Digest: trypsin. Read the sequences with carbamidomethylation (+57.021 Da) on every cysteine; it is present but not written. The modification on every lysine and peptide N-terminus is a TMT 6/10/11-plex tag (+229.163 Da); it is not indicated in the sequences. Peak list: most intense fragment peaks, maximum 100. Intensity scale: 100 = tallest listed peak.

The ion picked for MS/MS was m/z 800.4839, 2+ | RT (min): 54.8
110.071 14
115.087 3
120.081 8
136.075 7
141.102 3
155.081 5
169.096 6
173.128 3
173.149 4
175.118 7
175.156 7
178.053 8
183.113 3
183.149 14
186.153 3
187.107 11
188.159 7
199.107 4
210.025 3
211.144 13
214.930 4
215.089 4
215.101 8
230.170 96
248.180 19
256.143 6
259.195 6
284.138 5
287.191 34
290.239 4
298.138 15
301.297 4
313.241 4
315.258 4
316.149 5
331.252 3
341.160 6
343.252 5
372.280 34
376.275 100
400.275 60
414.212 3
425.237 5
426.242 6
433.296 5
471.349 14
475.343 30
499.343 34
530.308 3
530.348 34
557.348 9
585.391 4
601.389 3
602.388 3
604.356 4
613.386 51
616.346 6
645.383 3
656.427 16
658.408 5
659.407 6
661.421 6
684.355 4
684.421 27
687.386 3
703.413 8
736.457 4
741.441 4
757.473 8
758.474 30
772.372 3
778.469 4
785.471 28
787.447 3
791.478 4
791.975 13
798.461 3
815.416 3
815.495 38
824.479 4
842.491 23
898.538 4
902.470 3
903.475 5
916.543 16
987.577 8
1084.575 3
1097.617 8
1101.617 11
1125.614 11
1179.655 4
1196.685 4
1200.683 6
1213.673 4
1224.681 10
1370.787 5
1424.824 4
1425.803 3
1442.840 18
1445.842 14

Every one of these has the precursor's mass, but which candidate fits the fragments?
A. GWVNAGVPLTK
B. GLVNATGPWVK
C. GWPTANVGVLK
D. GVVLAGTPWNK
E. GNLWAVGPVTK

B fits best. Matched ions (b and y): 3 for A, 18 for B, 3 for C, 3 for D and 3 for E.

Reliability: confident, 99%
Peak assignments:
internal GP: 155.081
cleaved tag: 230.170
internal PW-CO: 256.143
a1: 259.195
internal PW: 284.138
b1: 287.191
internal GPW: 341.160
a2: 372.280
y1: 376.275
b2: 400.275
a3: 471.349
y2: 475.343
b3: 499.343
a4: 585.391
b4: 613.386
a5: 656.427
y3: 661.421
b5: 684.421
y4-NH3: 741.441
a6: 757.473
y4: 758.474
b6: 785.471
p-H2O 2+: 791.478
p-NH3 2+: 791.975
y5-NH3: 798.461
y5: 815.495
b7-H2O: 824.479
b7: 842.491
y6-H2O: 898.538
y6: 916.543
y7: 987.577
y8: 1101.617
b9: 1125.614
y9: 1200.683
b10: 1224.681